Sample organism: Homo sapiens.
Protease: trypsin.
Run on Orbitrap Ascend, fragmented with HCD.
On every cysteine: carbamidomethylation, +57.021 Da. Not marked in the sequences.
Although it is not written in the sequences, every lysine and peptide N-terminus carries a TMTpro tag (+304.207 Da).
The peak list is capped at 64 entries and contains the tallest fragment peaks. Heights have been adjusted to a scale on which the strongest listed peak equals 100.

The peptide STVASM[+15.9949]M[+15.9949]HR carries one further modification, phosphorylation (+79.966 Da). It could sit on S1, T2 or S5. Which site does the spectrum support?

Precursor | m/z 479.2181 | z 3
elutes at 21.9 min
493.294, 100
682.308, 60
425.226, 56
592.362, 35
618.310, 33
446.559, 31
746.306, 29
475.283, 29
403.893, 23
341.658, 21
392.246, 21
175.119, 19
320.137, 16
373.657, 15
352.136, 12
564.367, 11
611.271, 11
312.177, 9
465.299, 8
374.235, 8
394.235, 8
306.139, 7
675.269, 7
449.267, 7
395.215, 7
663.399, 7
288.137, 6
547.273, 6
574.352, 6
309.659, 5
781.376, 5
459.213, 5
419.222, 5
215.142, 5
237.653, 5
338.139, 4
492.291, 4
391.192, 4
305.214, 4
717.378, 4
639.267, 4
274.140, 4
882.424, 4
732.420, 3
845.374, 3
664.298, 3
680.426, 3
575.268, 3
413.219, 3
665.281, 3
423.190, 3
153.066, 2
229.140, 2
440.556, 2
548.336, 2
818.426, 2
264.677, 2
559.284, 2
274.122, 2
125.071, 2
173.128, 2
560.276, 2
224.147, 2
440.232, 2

Placement on S5 fits b2 at 493.294, b3 at 592.362 and b4 at 663.399; placement on T2 does not. Fits S5, not S1: b1 at 392.246, b2 at 493.294 and b3 at 592.362. S5 bears the modification, and the peptide is STVAS[+79.9663]M[+15.9949]M[+15.9949]HR.

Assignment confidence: 99%
Fragment matches: 493.294 = b2, 592.362 = b3, 446.559 = precursor-H3PO4^3, 746.306 = y6-H3PO4, 475.283 = b2-H2O, 392.246 = b1, 175.119 = y1, 373.657 = y6-H3PO4^2, 564.367 = a3, 312.177 = y2, 465.299 = a2, 675.269 = y5-H3PO4, 395.215 = y3-CH4SO, 663.399 = b4, 574.352 = b3-H2O, 459.213 = y3, 338.139 = y5-H3PO4^2, 305.214 = tag ion, 732.420 = b5-H3PO4, 845.374 = y7-H3PO4, 423.190 = y7-H3PO4^2